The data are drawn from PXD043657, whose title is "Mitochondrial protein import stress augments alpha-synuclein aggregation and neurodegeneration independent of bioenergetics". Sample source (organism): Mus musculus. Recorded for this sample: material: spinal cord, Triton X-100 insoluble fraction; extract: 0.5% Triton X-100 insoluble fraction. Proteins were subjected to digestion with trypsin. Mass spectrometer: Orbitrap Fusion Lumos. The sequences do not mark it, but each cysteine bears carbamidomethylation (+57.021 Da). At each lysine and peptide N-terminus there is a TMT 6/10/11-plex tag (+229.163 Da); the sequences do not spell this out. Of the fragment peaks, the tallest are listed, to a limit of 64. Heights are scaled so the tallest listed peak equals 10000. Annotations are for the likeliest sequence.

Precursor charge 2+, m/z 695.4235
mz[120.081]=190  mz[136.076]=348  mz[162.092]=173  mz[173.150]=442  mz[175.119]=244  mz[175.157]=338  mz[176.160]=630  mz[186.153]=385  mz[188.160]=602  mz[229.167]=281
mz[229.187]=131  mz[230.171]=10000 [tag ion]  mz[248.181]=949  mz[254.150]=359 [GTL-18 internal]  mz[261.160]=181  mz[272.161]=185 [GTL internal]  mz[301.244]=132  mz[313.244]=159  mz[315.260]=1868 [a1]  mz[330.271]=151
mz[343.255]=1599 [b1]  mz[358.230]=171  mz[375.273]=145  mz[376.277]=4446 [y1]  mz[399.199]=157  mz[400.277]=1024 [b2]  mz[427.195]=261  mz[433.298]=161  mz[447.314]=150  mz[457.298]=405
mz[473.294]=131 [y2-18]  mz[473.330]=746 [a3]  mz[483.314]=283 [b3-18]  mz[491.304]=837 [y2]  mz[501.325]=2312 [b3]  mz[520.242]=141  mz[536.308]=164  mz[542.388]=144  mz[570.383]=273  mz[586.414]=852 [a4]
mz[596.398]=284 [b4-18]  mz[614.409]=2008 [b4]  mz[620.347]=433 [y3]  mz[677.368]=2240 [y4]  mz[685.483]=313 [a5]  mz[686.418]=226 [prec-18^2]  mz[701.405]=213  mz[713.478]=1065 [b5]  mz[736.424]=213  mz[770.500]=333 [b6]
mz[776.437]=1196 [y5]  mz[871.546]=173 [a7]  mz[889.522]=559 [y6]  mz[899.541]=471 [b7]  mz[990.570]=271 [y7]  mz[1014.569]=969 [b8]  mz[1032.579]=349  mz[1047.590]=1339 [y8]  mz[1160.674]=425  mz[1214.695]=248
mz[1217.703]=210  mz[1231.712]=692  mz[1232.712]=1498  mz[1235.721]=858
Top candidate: IGTLVGEDK
Confidence: confident
Could also be: -
Precursor error: +3.1 ppm; Explained intensity: 75%; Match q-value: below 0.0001; Protein: NADH dehydrogenase [ubiquinone] 1 alpha subcomplex subunit 12 (Ndufa12, Q7TMF3); Protein's organism: Mus musculus; Order taken from the database: none